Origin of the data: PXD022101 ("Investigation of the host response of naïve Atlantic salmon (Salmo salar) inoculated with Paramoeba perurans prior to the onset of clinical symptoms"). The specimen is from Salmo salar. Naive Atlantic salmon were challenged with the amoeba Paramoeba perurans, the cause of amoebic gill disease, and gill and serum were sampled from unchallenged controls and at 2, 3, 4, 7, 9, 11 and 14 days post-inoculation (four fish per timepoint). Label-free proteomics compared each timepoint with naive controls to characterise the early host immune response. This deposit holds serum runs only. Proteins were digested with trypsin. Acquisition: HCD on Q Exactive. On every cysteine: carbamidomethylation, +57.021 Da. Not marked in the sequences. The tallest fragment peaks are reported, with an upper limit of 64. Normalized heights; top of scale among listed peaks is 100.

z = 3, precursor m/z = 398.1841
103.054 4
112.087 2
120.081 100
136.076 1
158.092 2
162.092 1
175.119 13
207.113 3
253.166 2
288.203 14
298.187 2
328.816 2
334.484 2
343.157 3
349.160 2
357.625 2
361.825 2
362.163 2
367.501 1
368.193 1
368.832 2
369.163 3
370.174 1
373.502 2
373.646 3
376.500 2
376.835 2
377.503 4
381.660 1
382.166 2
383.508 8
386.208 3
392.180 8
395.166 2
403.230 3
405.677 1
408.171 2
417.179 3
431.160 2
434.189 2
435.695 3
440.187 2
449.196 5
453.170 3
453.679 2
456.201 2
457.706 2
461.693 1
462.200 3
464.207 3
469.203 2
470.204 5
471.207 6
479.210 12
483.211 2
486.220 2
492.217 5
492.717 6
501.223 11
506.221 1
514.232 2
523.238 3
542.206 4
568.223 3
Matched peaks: none made
Possible identities: unknown
Precursor neutral mass: 1191.530 Da